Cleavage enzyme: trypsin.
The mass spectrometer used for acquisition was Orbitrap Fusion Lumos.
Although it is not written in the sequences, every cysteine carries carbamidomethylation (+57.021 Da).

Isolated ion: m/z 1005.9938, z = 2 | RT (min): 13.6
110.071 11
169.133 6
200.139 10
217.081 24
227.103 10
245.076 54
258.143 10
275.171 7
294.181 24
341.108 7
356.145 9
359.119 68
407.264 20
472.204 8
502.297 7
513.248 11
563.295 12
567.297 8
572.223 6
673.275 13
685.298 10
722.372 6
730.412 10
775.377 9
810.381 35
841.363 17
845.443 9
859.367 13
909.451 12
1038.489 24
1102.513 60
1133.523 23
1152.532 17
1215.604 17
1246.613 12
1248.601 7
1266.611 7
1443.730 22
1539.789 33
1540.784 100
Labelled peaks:
a2	217.08
b2	245.08
y2-NH3	258.14
y2	275.17
internal PPV	294.18
b3-H2O	341.11
b3	359.12
internal LPPV	407.26
b4	472.20
y4	502.30
internal PPVIC	567.30
y6	730.41
y7	845.44
b9	1038.49
y9	1133.52
y10	1246.61
y13	1539.79
Best candidate: DENLPPVICQDVENLQK - 0.99
Elemental formula: C85H139N23O31S
Theoretical neutral mass: 2009.9728 Da
Precursor mass error: +0.1 ppm
Intensity explained: 45%
Precursor neutral mass: 2009.973 Da
Residues whose order the peaks leave open: D1-E2, P5-V7, V12-E13, N14-L15, Q16-K17